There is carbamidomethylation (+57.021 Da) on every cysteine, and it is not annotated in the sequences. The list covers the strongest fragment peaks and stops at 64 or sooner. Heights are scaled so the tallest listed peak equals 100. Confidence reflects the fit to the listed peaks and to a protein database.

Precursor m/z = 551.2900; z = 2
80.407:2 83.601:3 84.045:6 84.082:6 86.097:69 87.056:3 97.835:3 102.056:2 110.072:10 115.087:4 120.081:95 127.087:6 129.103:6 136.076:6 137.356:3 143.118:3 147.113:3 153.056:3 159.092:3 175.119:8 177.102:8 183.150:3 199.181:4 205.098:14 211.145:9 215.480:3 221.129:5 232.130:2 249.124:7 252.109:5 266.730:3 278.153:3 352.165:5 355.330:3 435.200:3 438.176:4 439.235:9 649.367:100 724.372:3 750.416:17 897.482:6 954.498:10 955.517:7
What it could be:
1. FGFTPLYTR	99%
PTMs: none
Calculated monoisotopic mass: 1100.5655 Da
Mass error: -0.0 ppm
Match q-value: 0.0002
Marked peaks:
80.407 2 ?
83.601 3 ?
84.045 6 ?
84.082 6 ?
86.097 69 immonium L/I
87.056 3 ?
97.835 3 ?
102.056 2 ?
110.072 10 ?
115.087 4 ?
120.081 95 immonium F
127.087 6 ?
129.103 6 ?
136.076 6 immonium Y
137.356 3 ?
143.118 3 ?
147.113 3 ?
153.056 3 ?
159.092 3 ?
175.119 8 y(1)
177.102 8 a(2)
183.150 3 internal PL-CO
199.181 4 ?
205.098 14 b(2)
211.145 9 internal PL
215.480 3 ?
221.129 5 internal FT-CO
232.130 2 ?
249.124 7 internal FT
252.109 5 ?
266.730 3 ?
278.153 3 ?
352.165 5 b(3)
355.330 3 ?
435.200 3 b(4)-H2O
438.176 4 ?
439.235 9 y(3)
649.367 100 y(5)
724.372 3 ?
750.416 17 y(6)
897.482 6 y(7)
954.498 10 y(8)
955.517 7 ?

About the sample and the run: The specimen is from Pseudomonas aeruginosa BWHPSA046. Sample details: strain: PAO1; material: total cell lysate; extract: streptavidin enrichment of desthiobiotin-clicked proteins. The proteins had been digested by trypsin. Acquired on Q Exactive Plus. Fragment m/z values are singly charged equivalents where a charge could be assigned, and as recorded otherwise.